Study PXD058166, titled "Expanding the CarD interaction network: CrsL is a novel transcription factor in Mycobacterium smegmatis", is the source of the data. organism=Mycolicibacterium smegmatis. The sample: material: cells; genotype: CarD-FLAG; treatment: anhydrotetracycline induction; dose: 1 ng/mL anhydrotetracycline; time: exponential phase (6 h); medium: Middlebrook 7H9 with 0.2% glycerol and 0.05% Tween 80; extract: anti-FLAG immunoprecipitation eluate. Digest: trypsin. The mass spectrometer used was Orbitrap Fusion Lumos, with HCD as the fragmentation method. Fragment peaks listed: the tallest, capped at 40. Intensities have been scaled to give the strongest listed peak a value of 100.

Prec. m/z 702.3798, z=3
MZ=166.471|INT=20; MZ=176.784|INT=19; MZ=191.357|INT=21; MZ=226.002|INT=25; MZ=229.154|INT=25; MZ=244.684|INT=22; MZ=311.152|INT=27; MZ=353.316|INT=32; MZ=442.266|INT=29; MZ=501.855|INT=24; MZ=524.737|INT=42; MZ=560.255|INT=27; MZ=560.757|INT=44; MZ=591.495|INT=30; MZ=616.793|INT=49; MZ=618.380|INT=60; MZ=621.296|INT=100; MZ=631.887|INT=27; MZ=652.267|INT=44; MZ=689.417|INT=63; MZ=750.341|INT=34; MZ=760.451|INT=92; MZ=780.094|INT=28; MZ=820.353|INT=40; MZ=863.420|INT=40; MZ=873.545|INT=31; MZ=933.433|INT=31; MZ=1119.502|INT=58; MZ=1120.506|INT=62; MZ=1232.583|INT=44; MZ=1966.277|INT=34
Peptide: GH(cam)DLGDPAIDALLAAGITTVK - speculative; else (cam)-GHDLGDPAIDALLAAGITTVK - speculative
Precursor neutral mass: 2104.118 Da
Fragment matches for the first candidate:
229.154: y2-NH3
524.737: b10++
560.255: b11++
616.793: b12++
618.380: y6
652.267: b6
689.417: y7
760.451: y8
820.353: b8
873.545: y9
933.433: b9
1119.502: b11
1120.506: b11 M+1
1232.583: b12